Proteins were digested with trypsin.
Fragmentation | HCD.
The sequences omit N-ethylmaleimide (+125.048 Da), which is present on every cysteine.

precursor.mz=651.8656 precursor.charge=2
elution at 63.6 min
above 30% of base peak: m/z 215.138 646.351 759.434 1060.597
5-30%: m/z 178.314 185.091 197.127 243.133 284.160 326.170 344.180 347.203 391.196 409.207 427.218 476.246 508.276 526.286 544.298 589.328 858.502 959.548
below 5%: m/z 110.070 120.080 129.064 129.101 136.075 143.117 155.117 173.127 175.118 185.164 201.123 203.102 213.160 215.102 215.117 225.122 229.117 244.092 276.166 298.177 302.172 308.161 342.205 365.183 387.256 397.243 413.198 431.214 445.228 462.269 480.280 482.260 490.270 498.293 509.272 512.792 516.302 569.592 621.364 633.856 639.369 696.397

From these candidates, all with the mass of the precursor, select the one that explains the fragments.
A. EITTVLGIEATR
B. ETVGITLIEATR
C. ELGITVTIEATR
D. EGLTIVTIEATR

Answer A: EITTVLGIEATR.

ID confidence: confident, 99%
Interpreted peaks: 173.127 [internal-TV-CO], 175.118 [y1], 185.091 [internal-TT-H2O], 185.164 [internal-VL-CO], 201.123 [internal-TV], 203.102 [internal-TT], 213.160 [internal-VL], 215.138 [a2], 225.122 [b2-H2O], 243.133 [b2], 276.166 [y2], 284.160 [internal-TTV-H2O], 302.172 [internal-TTV], 326.170 [b3-H2O], 344.180 [b3], 347.203 [y3], 427.218 [b4-H2O], 445.228 [b4], 476.246 [y4], 480.280 [y9^2], 516.302 [a5], 526.286 [b5-H2O], 544.298 [b5], 589.328 [y5], 639.369 [b6-H2O], 646.351 [y6], 696.397 [b7-H2O], 759.434 [y7], 858.502 [y8], 959.548 [y9], 1060.597 [y10]